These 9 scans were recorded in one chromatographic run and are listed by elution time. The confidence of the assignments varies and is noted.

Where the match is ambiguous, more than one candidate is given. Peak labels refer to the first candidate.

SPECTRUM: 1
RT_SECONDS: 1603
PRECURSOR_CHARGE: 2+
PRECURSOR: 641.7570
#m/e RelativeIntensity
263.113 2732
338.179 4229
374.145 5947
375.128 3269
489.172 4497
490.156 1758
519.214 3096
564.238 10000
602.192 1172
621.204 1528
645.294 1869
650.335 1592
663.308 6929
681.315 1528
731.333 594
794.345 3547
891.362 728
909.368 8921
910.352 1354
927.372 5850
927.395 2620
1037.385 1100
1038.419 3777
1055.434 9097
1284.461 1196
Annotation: y2 +YR 338.18 | y4 +ED(-18.01) 564.24 | y5 +V 663.31 | y6 +M 794.35 | y7 +D 909.37 | y8++ +Q 519.21 | b3 +NMQ 374.15 | b4 +D 489.17 | y5-H2O 645.29 | y7-H2O 891.36 | b5-H2O 602.19 | MQD internal 375.13
Leading candidate: NMQDMVED(-18.01)YR (prob. 50%); NMQDMVE(-18.01)DYR (prob. 40%)
Source protein: Keratin, type II cytoskeletal 1 (KRT1, P04264)

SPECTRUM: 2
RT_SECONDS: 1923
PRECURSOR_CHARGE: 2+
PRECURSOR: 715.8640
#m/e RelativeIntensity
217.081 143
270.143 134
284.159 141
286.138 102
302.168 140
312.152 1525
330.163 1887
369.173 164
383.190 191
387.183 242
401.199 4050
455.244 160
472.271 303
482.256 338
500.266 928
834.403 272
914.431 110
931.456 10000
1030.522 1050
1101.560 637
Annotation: y8 834.40 | y9 +P 931.46 | y10 +V 1030.52 | y11 +A 1101.56 | b2 +DT 217.08 | b3 +I 330.16 | b4 +A 401.20 | b5 +V 500.27 | y9-NH3 914.43 | b3-H2O 312.15 | b4-H2O 383.19 | b5-H2O 482.26 | a3 302.17 | a5 472.27 | VPS internal 284.16
Leading candidate: DTIAVPSN(-17.03)GYAAIR (prob. 35%)

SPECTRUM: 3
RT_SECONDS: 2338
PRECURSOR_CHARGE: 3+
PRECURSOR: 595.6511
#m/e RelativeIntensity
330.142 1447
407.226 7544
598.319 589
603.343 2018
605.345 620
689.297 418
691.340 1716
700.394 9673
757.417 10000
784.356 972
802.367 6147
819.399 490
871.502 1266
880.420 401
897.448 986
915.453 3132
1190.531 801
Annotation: y3 +PYK 407.23 | y5 +PV 603.34 | y6 +P 700.39 | y7 +G 757.42 | b3 +PTM 330.14 | b8 802.37 | b9 +L 915.45 | b8-H2O 784.36 | b9-H2O 897.45
Leading candidate: PTMLSSGQLIGPPVPYK (prob. 90%)
Source protein: Laccase BP76 (A0A0S3AND7)
Residues the ladder does not order: P1-M3, L4-Q8, P13-V14, P15-K17

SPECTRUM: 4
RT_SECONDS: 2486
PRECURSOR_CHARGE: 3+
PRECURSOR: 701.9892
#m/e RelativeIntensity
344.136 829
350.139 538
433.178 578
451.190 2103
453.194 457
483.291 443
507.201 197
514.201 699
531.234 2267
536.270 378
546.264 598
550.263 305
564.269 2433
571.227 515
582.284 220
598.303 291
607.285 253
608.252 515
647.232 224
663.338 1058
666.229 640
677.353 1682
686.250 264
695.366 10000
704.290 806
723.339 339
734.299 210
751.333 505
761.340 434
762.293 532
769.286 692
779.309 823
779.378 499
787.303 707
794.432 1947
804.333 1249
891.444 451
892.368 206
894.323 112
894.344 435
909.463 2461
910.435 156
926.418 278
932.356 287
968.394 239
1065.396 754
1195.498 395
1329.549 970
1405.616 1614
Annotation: y4 483.29 | y5 +D 598.30 | y6 +P 695.37 | y7 +V 794.43 | y8 +D 909.46 | b5 531.23 | b8 +GDT 804.33 | b11 +YDL 1195.50 | y6-H2O 677.35 | y8-H2O 891.44 | b5-NH3 514.20 | b6-NH3 571.23 | b7-NH3 686.25 | b8-NH3 787.30 | b10-NH3 1065.40 | PDHT internal 451.19 | YDLD internal 507.20 | PDHTL internal 564.27
Leading candidate: STDLNGDTYDLDVPDHTLL (prob. 90%)
Source protein: Laccase BP76 (A0A0S3AND7)
Residues the ladder does not order: S1-N5, G6-T8, Y9-L11, H16-L19

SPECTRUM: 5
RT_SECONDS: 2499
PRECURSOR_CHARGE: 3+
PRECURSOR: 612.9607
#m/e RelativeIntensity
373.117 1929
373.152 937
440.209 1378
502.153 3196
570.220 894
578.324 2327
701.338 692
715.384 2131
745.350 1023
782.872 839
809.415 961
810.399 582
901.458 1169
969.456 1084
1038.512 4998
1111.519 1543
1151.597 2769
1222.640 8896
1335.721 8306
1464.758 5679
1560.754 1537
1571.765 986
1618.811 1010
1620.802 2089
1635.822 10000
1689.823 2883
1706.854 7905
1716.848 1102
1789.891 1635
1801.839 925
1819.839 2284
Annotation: y5 578.32 | y6 +H 715.38 | y7 +W 901.46 | y8 +H 1038.51 | y9 +I 1151.60 | y10 +A 1222.64 | y11 +L 1335.72 | y12 +E 1464.76 | y14 +GN(-17.03) 1618.81 | y15 +A 1689.82 | b4 373.12 | b5 +E 502.15
Leading candidate: M(+15.99)AGN(-17.03)ELAIHWHGVFQK (prob. 70%)

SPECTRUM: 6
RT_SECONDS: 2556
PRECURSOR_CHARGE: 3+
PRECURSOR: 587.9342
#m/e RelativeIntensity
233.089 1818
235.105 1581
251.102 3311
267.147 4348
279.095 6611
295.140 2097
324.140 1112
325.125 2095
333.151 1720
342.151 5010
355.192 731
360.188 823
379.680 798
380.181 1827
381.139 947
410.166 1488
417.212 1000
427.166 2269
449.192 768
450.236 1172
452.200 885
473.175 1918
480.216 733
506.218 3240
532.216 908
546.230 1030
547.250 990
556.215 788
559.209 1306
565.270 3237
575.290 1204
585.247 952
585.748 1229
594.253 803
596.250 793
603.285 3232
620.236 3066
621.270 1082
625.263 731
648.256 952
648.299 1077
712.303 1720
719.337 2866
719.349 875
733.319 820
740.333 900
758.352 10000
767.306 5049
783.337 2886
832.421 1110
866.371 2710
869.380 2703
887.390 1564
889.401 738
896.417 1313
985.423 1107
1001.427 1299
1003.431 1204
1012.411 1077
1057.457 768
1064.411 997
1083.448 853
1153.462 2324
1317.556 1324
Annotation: y3 +QFR 450.24 | y4 +D 565.27 | y5 +M(+15.99) 712.30 | y6 +A 783.34 | y7 +I 896.42 | b4 473.18 | b5 +F 620.24 | b6 +F 767.31 | b7 +V 866.37 | y4-H2O 547.25 | y5-CH4SO 648.30 | y6-CH4SO 719.34 | y7-CH4SO 832.42
Leading candidate: HGYDFFVIAM(+15.99)DQFR (prob. 99%)
Source protein: Laccase BP76 (A0A0S3AND7)
Residues the ladder does not order: H1-D4, Q12-R14

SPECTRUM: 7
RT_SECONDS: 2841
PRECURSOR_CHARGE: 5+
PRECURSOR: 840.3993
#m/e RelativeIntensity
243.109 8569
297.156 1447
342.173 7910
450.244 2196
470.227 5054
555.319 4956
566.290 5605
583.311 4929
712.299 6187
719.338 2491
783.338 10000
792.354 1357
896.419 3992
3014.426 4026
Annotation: y3 +QFR 450.24 | y5 +M(+15.99)D 712.30 | y6 +A 783.34 | y7 +I 896.42 | b3 +GAN 243.11 | b4 +V 342.17 | b5 +Q 470.23 | b6 +I 583.31 | y6-CH4SO 719.34 | b6-NH3 566.29 | a6 555.32
Leading candidate: GANVQIVMGDVTPASDLHHPFHLHGYDFFVIAM(+15.99)DQFR (prob. 60%)

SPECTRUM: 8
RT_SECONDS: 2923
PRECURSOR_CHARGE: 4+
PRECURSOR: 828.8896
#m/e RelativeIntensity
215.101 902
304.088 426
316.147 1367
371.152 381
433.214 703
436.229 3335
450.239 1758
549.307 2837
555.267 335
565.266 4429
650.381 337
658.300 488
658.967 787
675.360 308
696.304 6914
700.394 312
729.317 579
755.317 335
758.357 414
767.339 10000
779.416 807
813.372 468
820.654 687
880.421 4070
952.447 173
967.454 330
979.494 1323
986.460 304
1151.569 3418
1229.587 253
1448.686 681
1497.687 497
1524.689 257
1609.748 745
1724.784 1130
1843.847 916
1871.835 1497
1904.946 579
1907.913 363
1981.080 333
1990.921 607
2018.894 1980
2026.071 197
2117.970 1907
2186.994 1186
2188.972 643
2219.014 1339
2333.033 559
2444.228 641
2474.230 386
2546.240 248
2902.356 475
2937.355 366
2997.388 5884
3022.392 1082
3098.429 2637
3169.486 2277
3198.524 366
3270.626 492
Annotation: y3 +QFR 450.24 | y4 +D 565.27 | y5 +M 696.30 | y6 +A 767.34 | y7 +I 880.42 | y8 +V 979.49 | y24+++ 967.45 | y25 +P 2997.39 | y26 +T 3098.43 | b2 +DV 215.10 | b3 +T 316.15 | b19 2186.99 | y3-NH3 433.21 | y9-NH3++ 555.27 | PASD internal 371.15
Leading candidate: DVTPASDLHHPFHLHGYDFFVIAMDQFR (prob. 90%)
Source protein: Laccase BP76 (A0A0S3AND7)
Residues the ladder does not order: D1-V2, A5-F19, Q26-R28

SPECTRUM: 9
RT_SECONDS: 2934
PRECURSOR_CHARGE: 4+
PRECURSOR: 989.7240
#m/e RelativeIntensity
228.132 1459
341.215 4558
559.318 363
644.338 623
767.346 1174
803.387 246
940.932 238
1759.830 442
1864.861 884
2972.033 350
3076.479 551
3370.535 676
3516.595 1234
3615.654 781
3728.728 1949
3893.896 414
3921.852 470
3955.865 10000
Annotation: y6 767.35 | y30 3516.60 | y31 +V 3615.65 | y32 +I 3728.73 | y32++ 1864.86 | b2 +VQ 228.13 | b3 +I 341.22 | b6 +VM(+15.99)G 644.34 | p 3955.87
Leading candidate: VQIVM(+15.99)GDVTPASDLHHPFHLHGYDFFVIAMDQFR (prob. 55%)

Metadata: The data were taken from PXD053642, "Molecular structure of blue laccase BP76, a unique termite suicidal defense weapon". In terms of species, the sample is from Neocapritermes taracua. Recorded for this sample: material: purified blue laccase BP76 protein; extract: LysC and trypsin digest. The protease here was trypsin. Acquisition was done on timsTOF SCP.